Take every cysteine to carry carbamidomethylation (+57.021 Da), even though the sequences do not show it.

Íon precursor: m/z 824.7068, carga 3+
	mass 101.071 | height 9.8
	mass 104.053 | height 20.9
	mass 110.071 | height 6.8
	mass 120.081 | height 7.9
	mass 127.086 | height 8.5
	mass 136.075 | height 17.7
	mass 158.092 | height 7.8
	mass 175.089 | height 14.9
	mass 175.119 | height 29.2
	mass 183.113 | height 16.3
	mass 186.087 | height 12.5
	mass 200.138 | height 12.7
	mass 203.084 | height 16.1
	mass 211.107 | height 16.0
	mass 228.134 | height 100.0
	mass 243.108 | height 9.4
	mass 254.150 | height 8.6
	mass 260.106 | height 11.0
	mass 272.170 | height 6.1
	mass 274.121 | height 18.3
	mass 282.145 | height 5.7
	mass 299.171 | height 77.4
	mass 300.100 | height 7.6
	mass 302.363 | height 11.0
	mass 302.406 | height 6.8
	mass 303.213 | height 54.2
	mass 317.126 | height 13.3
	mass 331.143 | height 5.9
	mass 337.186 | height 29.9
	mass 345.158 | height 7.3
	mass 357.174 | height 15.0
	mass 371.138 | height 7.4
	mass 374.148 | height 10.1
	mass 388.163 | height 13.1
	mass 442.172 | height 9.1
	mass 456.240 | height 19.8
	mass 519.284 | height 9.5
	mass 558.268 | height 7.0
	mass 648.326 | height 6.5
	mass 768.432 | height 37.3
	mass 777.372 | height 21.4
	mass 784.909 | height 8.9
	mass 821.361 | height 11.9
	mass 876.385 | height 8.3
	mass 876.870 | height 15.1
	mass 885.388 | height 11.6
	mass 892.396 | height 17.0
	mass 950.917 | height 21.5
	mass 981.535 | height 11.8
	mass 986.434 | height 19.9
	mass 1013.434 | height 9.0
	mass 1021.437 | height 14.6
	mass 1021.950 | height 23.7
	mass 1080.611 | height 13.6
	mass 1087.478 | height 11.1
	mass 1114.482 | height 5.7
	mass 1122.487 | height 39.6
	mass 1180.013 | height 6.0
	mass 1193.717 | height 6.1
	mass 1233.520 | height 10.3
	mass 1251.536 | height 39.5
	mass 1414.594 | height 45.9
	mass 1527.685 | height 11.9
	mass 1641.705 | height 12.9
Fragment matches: y1 at 175.12, y2 at 303.21, y4 at 519.28, y5 at 648.33, y6 at 777.37, y7 at 892.40, y8 at 1021.44, y9 at 1122.49, y10 at 1251.54, y11 at 1414.59, y12 at 1527.69, y13 at 1641.71, y13 2+ at 821.36, y14 2+ at 885.39, y15 2+ at 950.92, y16 2+ at 986.43, y17 2+ at 1021.95, y18 2+ at 1087.48, y20 2+ at 1180.01, b2 at 228.13, b3 at 299.17, y1-NH3 at 158.09, y10-H2O at 1233.52, y14-H2O 2+ at 876.39, y14-NH3 2+ at 876.87, y17-NH3 2+ at 1013.43, y19-NH3 2+ at 1114.48, b2-NH3 at 211.11, b3-NH3 at 282.15, a2 at 200.14, int(AM-CO) at 175.09, int(NA) at 186.09, int(AM) at 203.08, int(QN) at 243.11, int(MQ) at 260.11, int(AMA) at 274.12, int(NAM) at 317.13, int(AMQ) at 331.14, int(AMAA) at 345.16, int(MQN) at 374.15, int(NAMA) at 388.16, imm Q at 101.07, imm M at 104.05, imm Y at 136.08
First choice: INAMAAMQNLYETEDEETDKR, almost certain, 99%
Modified residues: none | Molecular formula: C101H162N28O40S2 | Mass error: +1.7 ppm | Organism: Mus musculus | Measured neutral mass: 2471.099 Da | Stretches of unproven order: T18-D19

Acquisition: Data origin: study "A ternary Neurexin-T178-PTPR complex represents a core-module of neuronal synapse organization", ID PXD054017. Species listed for the study: Mus musculus and Rattus norvegicus. Conditions of this sample: material: brain membrane fraction; treatment: none (input membranes); method: Q Exactive HF-X, HCD top25. Cleavage enzyme: trypsin. Spectra were acquired by HCD fragmentation.